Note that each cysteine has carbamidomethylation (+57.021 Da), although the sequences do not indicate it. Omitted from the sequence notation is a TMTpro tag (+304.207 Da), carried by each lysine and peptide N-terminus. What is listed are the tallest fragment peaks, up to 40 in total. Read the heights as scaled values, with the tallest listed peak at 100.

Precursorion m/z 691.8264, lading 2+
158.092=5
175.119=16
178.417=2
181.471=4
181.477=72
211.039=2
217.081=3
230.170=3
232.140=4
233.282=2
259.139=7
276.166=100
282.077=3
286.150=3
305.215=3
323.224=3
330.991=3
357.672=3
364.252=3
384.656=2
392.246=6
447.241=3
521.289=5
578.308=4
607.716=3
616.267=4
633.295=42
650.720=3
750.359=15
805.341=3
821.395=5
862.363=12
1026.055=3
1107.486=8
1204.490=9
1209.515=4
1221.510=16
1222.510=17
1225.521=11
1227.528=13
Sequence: SEGGDAGNDTR, very strong, 99%
Elemental formula: C47[13C]7H88N16[15N]2O24 | Calculated mass: 1381.6394 Da | Mass error: -0.9 ppm | Cleavages seen: 7 of 10 | Neutral mass: 1381.638 Da | Peptide ends: one end was not made by the enzyme | Stretches of unproven order: G4-D5, G7-D9
Peak identities:
- 175.119: y1
- 276.166: y2
- 633.295: y6
- 805.341: y8
- 862.363: y9
- 392.246: b1
- 521.289: b2
- 578.308: b3
- 750.359: b5
- 821.395: b6
- 1107.486: b9
- 158.092: y1-17
- 259.139: y2-17
- 616.267: y6-17
- 364.252: a1
- 217.081: int DT
- 305.215: cleaved tag

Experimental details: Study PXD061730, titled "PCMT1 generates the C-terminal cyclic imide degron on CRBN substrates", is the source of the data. The study covers Homo sapiens and Mus musculus. Urea lysis, reduction and alkylation, methanol-chloroform precipitation, Lys-C/trypsin digestion, TMTpro 16-plex labelling, high-pH reverse-phase fractionation into 20 pooled fractions, LC-MS/MS on an Orbitrap Eclipse. Recorded for this sample: run type: fraction series; material: hippocampus; tmt channels: wild type and Crbn knockout mice (4 each); fraction: 4. Cleaved with trypsin. Instrument and fragmentation method: Orbitrap Eclipse, HCD.